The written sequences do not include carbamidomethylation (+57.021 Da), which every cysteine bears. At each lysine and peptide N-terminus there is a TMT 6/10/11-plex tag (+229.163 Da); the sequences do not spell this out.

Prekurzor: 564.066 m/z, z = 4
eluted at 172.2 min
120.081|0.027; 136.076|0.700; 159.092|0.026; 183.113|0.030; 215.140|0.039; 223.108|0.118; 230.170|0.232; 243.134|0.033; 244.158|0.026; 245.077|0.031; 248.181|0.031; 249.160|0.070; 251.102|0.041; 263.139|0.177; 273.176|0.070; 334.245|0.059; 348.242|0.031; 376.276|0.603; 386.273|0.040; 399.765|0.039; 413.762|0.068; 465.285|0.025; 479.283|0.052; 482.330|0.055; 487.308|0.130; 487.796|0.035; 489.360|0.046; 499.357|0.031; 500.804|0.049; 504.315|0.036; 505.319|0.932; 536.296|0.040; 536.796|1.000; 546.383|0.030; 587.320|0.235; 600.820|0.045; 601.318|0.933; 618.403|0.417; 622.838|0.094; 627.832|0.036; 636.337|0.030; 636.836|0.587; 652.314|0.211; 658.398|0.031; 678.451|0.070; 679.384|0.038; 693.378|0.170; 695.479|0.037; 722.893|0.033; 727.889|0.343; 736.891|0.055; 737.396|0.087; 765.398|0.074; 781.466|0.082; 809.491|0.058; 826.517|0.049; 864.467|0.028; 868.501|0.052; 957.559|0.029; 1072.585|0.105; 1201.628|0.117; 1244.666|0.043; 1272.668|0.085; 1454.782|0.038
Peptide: RLPVMMDEALSYLEK, 99%
Modified residues: only the fixed ones
Molecular formula: C95[13C]8H171N21[15N]2O28S2
Calculated mass: 2252.2314 Da
Share of listed intensity explained: 82%
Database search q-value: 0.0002
Precursor neutral mass: 2252.235 Da
Peaks accounted for:
136.076 → imm Y
215.140 → internal-LE-CO
223.108 → internal-SY-CO
230.170 → intact tag
243.134 → internal-LE
244.158 → y2-H2O++
245.077 → internal-DE
251.102 → internal-SY
348.242 → b4++
376.276 → y1+
386.273 → b1+
413.762 → b5++
479.283 → b6++
482.330 → b2-NH3+
487.308 → y2-H2O+
499.357 → b2+
505.319 → y2+
536.796 → b7++
601.318 → b8++
618.403 → y3+
627.832 → b9-H2O++
636.836 → b9++
678.451 → b4-NH3+
693.378 → b10++
695.479 → b4+
727.889 → b11-H2O++
736.891 → b11++
737.396 → b11++ 13C
781.466 → y4+
809.491 → b5-NH3+
826.517 → b5+
868.501 → y5+
957.559 → b6+
1072.585 → b7+
1201.628 → b8+
1244.666 → a9+
1272.668 → b9+
1454.782 → b11-H2O+

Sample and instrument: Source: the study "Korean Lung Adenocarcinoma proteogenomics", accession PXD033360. The sample was sourced from Homo sapiens. Experimental condition: material: lung tissue; clinical group: never-smoker lung adenocarcinoma without EGFR or ALK alteration; extract: tryptic peptides, high-pH reversed-phase fraction, global proteome; fraction: 13. Enzymatic digestion was performed using trypsin. Fragmentation by HCD; spectra measured on Q Exactive.